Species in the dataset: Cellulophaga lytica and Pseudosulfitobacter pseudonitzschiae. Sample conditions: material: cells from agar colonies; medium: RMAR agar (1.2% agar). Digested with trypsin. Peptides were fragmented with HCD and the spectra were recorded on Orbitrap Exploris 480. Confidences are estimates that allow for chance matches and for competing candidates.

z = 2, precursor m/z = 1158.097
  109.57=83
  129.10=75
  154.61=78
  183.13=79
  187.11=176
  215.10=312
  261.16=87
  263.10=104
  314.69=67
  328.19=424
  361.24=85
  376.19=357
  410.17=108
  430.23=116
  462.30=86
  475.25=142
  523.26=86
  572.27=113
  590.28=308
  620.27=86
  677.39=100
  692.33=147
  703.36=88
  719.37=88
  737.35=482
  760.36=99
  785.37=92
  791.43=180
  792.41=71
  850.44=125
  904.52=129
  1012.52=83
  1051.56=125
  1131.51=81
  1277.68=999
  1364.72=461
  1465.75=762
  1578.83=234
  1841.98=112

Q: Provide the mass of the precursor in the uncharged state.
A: Subtract 1.00728 from the m/z and multiply the result by 2: 2314.179 Da.

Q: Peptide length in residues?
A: It contains 20 residues.

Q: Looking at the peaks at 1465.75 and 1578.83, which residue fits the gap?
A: The residue mass of leucine or isoleucine (L/I) is 113.08, which matches the gap of 113.08.

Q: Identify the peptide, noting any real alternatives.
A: DVLFDFITSPEFLNNTTTIK [secure, 99%]

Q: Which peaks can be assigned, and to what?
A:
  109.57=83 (?)
  129.10=75 (y(1)-H2O)
  154.61=78 (?)
  183.13=79 (?)
  187.11=176 (a(2))
  215.10=312 (b(2))
  261.16=87 (internal LF)
  263.10=104 (internal FD)
  314.69=67 (?)
  328.19=424 (b(3))
  361.24=85 (y(3))
  376.19=357 (internal LFD)
  410.17=108 (internal FDF)
  430.23=116 (?)
  462.30=86 (y(4))
  475.25=142 (b(4))
  523.26=86 (internal LFDF)
  572.27=113 (b(5)-H2O)
  590.28=308 (b(5))
  620.27=86 (?)
  677.39=100 (y(6))
  692.33=147 (?)
  703.36=88 (?)
  719.37=88 (?)
  737.35=482 (b(6))
  760.36=99 (?)
  785.37=92 (?)
  791.43=180 (y(7))
  792.41=71 (?)
  850.44=125 (b(7))
  904.52=129 (y(8))
  1012.52=83 (?)
  1051.56=125 (y(9))
  1131.51=81 (?)
  1277.68=999 (y(11))
  1364.72=461 (y(12))
  1465.75=762 (y(13))
  1578.83=234 (y(14))
  1841.98=112 (?)

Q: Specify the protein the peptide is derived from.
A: Tetratricopeptide repeat protein (Celly_0767, F0RCC2, Cellulophaga lytica), residues 69 to 88.

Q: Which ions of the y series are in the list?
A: y3, y4, y6, y7, y8, y9, y11, y12, y13 and y14.